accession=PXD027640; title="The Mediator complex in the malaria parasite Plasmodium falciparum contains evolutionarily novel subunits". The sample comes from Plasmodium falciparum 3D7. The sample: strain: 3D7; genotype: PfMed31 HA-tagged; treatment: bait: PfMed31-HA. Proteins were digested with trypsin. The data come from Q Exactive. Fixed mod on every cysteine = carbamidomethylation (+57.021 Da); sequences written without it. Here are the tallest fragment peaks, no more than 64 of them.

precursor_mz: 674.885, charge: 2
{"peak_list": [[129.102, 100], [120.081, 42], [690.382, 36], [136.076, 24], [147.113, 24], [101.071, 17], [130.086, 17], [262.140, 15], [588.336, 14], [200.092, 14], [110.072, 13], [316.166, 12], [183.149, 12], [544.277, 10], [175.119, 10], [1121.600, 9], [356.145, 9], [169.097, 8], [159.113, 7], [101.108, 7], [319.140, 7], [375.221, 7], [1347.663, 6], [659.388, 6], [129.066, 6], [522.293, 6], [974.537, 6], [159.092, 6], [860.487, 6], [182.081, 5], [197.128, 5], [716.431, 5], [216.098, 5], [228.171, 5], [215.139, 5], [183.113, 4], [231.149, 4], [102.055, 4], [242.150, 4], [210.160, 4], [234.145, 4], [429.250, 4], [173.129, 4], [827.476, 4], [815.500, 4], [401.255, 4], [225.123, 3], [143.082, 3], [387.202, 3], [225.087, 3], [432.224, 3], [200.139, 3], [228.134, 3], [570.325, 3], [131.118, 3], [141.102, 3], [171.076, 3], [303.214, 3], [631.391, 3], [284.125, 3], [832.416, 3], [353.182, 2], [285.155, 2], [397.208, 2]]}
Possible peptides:
* KVFNGIPAFLDK - 99%
Elemental formula: C65H101N15O16; Cleavages seen: 7 of 11; Source protein: High molecular weight rhoptry protein 2 (RhopH2, C0H571); Residues: 255-266; Organism: Plasmodium falciparum; Order taken from the database: K1-V2, F3-N4, G5-I6, P7-A8
Peaks accounted for: y1 = 147.113; y2 = 262.140; y3 = 375.221; y4 = 522.293; y6 = 690.382; y8 = 860.487; y10 = 1121.600; b2 = 228.171; b6 = 659.388; b8 = 827.476; b9 = 974.537; y1-H2O = 129.102; y1-NH3 = 130.086; b2-H2O = 210.160; a1 = 101.108; a6 = 631.391; int. NGI = 285.155; int. PAF = 316.166; int. FNG = 319.140; int. IPAF = 429.250; int. FNGI = 432.224; int. PAFLD = 544.277; immonium F = 120.081